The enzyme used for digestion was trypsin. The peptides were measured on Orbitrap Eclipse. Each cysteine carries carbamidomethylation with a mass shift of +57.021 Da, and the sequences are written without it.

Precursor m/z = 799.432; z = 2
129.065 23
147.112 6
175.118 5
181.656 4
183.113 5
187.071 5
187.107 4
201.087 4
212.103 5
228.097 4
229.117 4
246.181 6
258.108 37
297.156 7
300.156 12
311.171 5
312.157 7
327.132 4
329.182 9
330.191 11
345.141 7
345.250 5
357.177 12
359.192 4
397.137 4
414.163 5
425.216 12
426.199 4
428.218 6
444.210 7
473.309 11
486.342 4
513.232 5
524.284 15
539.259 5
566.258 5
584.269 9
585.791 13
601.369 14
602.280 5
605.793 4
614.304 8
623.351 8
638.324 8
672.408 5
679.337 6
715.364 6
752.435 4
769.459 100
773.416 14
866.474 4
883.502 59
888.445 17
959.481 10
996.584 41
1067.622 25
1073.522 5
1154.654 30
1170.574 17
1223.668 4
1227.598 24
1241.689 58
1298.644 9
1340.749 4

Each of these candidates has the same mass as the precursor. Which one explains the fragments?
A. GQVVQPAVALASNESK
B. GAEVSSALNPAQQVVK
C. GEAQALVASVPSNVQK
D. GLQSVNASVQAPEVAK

B fits best.

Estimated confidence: near certain
Annotation:
- y1 +K, 147.112
- y2 +V, 246.181
- y3 +V, 345.250
- y4 +Q, 473.309
- y5 +Q, 601.369
- y6 +A, 672.408
- y7 +P, 769.459
- y8 +N, 883.502
- y9 +L, 996.584
- y10 +A, 1067.622
- y11 +S, 1154.654
- y12 +S, 1241.689
- y13 +V, 1340.749
- b2 +GA, 129.065
- b3 +E, 258.108
- b4 +V, 357.177
- b5 +S, 444.210
- b7 +SA, 602.280
- b8 +L, 715.364
- y7-17, 752.435
- y8-17, 866.474
- y12-18, 1223.668
- b5-18, 426.199
- b6-18, 513.232
- b7-18, 584.269
- a4, 329.182
- internal VS, 187.107
- internal AE, 201.087
- internal NP, 212.103
- internal EV, 229.117
- internal PAQ, 297.156
- internal SSAL, 359.192
- internal PAQQ, 425.216
- internal PAQQV, 524.284
- internal PAQQVV, 623.351
Likely interfering peptide: GEIAGPNADGDDVLVR/2 at m/z 799.40, with y1 175.118, b2 187.071, b3 300.156, b5 428.218, y4 486.342, y7 773.416, y8 888.445, y9 959.481, y10 1073.522, y11 1170.574, y12 1227.598